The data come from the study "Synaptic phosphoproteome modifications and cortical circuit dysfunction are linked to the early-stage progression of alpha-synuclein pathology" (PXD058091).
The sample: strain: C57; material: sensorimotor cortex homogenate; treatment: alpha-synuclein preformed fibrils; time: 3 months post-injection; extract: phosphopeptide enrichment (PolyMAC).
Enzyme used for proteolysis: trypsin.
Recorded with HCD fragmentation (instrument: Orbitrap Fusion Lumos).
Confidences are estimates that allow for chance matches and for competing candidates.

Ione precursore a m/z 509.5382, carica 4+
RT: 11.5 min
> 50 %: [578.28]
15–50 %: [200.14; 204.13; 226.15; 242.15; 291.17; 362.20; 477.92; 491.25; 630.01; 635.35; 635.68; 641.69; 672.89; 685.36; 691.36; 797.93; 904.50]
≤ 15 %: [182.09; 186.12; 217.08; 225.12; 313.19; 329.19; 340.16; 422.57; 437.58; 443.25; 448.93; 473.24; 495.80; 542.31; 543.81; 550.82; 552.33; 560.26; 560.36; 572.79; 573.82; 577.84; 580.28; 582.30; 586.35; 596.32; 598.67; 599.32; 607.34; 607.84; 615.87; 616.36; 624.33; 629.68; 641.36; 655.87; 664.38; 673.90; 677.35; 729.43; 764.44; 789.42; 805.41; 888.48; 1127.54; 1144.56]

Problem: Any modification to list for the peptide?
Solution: No modifications to list.

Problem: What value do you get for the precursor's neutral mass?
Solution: The m/z less the proton mass (1.00728), all multiplied by 4, is 2034.124 Da.

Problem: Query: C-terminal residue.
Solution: Lysine, i.e. K.

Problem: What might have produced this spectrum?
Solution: IQAKPKPKPNQNLSEASGK
How sure: confident

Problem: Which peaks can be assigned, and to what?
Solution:
186.12,y2-H2O
200.14,int(AK)
204.13,y2
217.08,int(SE)
225.12,b2-NH3
226.15,int(KP)
242.15,b2
291.17,y3
313.19,b3
340.16,int(PNQ)
362.20,y4
448.93,b12³⁺
473.24,y5-H2O
491.25,y5
560.26,y6-H2O
578.28,y6
598.67,y17³⁺
615.87,b11²⁺
641.36,y18³⁺
664.38,b12-NH3²⁺
672.89,b12²⁺
685.36,y13²⁺
691.36,y7
729.43,b13²⁺
764.44,b14-NH3²⁺
789.42,y15-NH3²⁺
797.93,y15²⁺
805.41,y8
1127.54,y11-NH3
1144.56,y11

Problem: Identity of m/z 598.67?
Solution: The peak at m/z 598.67 is y17³⁺: the last 17 residues (AKPKPKPNQNLSEASGK), charge 3+.

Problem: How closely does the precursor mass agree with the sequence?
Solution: Calculated m/z 509.5378 implies an error of +0.7 ppm.

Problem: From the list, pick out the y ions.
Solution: y2, y3, y4, y5, y6, y7, y8, y11, y13, y15, y17 and y18.

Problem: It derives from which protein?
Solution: Synaptopodin (Synpo, Q8CC35), residues 692 to 710.